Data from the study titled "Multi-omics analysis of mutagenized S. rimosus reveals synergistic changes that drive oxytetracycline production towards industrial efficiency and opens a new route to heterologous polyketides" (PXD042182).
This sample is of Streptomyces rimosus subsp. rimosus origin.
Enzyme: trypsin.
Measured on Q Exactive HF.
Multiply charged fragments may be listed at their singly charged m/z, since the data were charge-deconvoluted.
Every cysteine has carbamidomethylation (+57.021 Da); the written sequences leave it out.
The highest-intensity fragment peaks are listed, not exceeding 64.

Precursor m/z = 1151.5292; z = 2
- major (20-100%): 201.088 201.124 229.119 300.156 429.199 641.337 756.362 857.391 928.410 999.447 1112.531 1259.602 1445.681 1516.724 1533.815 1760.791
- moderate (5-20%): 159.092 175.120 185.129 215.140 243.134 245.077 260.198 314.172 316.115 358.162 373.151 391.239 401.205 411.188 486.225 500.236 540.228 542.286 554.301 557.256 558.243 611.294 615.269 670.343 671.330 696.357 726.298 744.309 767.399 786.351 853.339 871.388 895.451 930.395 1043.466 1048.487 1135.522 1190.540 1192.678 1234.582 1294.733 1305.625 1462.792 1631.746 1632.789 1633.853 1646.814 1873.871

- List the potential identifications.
  DLAEIEDAWFIAGDDSYMLK
ID confidence: very high, 99%

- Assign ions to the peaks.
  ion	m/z
Imm-W	159.092
internal LA	185.129
internal AE	201.088
a2	201.124
internal EI-CO	215.140
b2	229.119
internal EI	243.134
internal ED	245.077
y2	260.198
b3	300.156
internal LAE	314.172
internal EDA	316.115
internal IED	358.162
internal DAW	373.151
y3	391.239
a4	401.205
b4-H2O	411.188
b4	429.199
b5	542.286
y4	554.301
y5	641.337
b6	671.330
y6	756.362
b7	786.351
b8	857.391
y7	871.388
y8	928.410
y9	999.447
b9	1043.466
y10	1112.531
b10	1190.540
y11	1259.602
y12	1445.681
y13	1516.724
y14	1631.746
y15	1760.791
y16	1873.871

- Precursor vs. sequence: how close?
  The m/z should be 1151.5328 in theory, so the error is -3.2 ppm.

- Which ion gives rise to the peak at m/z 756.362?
  The peak at m/z 756.362 is the ion y6, which here means the last 6 residues (DSYMLK), charge 1+.